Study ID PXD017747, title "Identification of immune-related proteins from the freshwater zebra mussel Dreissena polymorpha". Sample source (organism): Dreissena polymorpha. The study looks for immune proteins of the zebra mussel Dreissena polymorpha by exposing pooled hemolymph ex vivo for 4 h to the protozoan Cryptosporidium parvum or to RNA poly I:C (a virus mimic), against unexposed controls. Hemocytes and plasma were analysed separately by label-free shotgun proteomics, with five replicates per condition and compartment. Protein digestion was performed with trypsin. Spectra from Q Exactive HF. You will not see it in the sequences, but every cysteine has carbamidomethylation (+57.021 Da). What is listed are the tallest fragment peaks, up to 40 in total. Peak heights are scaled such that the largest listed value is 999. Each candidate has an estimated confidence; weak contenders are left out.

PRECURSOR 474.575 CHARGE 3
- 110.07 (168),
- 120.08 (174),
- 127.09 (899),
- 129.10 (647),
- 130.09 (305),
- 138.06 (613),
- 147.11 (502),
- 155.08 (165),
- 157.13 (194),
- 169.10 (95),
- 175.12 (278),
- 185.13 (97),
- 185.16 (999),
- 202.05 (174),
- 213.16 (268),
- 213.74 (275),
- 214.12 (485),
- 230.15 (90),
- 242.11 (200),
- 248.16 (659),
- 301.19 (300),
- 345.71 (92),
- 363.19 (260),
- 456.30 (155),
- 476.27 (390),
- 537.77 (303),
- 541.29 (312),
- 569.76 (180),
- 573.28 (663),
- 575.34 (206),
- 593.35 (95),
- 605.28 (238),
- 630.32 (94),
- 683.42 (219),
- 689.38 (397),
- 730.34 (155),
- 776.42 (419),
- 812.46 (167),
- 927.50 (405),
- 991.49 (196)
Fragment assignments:
  147.11 y1
  991.49 y8
  569.76 y9(2+)
  605.28 y10(2+)
  213.16 b2
  129.10 y1-H2O
  130.09 y1-NH3
  683.42 y6-CH4SO
  812.46 y7-CH4SO
  573.28 y10-CH4SO(2+)
  185.16 a2
Ranked matches:
#1 VLAM[+15.9949]DESM[+15.9949]RPIK [high]
Share of listed intensity explained: 35%; Bond coverage: 4 of 11; Neutral mass: 1420.703 Da